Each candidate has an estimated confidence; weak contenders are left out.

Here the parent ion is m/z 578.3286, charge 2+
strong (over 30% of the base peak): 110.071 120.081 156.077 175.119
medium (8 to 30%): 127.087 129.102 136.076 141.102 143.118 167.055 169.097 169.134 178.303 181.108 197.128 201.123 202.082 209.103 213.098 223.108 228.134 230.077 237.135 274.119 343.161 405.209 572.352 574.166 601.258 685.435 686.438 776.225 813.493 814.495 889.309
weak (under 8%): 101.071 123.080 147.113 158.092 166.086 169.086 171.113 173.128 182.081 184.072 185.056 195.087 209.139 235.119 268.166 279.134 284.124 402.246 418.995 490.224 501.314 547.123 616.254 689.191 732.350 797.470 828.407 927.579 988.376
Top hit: NDLQIAVQVR
Posterior probability: 99%
Molecular formula: C49H86N16O16; Calculated mass: 1154.6408 Da; Share of listed intensity explained: 18%; Backbone bonds with an ion: 7 of 9; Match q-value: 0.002; Neutral mass: 1154.643 Da; Specificity: one end was not made by the enzyme; Residues the ladder does not order: N1-D2, Q8-V9
What each peak is:
101.071,imm. Q
158.092,y1-NH3
175.119,y1
202.082,a2
230.077,b2
343.161,b3
402.246,y3
501.314,y4
572.352,y5
685.435,y6
813.493,y7

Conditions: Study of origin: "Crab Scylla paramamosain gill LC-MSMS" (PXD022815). Organism: Scylla paramamosain. Proteins were proteolysed with trypsin. Acquisition: HCD on Orbitrap Fusion Lumos.